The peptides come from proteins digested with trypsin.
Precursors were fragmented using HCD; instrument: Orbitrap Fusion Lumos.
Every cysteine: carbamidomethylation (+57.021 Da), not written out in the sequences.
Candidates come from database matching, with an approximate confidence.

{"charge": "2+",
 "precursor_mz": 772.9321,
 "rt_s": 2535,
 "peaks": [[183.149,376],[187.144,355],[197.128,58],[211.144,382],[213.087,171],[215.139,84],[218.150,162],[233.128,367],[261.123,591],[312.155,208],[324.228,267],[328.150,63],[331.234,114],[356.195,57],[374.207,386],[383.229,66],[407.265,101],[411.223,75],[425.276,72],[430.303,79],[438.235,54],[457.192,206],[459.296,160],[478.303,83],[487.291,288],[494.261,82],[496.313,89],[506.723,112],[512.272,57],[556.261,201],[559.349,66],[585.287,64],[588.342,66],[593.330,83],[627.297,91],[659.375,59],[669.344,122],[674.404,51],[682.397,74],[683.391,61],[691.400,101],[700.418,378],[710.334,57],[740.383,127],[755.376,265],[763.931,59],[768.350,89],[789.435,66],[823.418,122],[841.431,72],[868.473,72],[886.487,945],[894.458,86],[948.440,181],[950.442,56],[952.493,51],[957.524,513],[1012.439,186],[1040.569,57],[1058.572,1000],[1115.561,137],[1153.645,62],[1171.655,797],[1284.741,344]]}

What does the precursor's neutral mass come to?
Taking the proton mass 1.00728 off the m/z and then multiplying by 2 gives 1543.850 Da.

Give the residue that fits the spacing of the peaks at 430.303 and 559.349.
The spacing comes out at 129.046. That corresponds to glutamate (E), residue mass 129.043.

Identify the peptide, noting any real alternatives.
{"YPILTAPTEEVLAK": 0.99}

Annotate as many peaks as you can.
y10+ 1058.572
y8+ 886.487
y11+ 1171.655
b2+ 261.123
y9+ 957.524
b3+ 374.207
int. PI 211.144
int. PI-CO 183.149
a2+ 233.128
int. LT-CO 187.144
y12+ 1284.741
b4+ 487.291
int. PIL 324.228
int. PTEE 457.192
int. PTEEV 556.261
y2+ 218.150
a4+ 459.296
b10+ 1115.561
int. PTEEVL 669.344
y3+ 331.234
y13++ 691.400
int. PILTA 496.313
int. LT 215.139
y4+ 430.303
y13-H2O++ 682.397
int. PILT 425.276
y8-H2O+ 868.473
y7+ 789.435
b5+ 588.342
int. LTAP 383.229
y5+ 559.349
int. PTE 328.150
y11-H2O+ 1153.645
b6+ 659.375
parent-H2O++ 763.931
int. LT-H2O 197.128
y10-H2O+ 1040.569
b3-H2O+ 356.195

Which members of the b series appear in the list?
b2, b3, b4, b5, b6 and b10.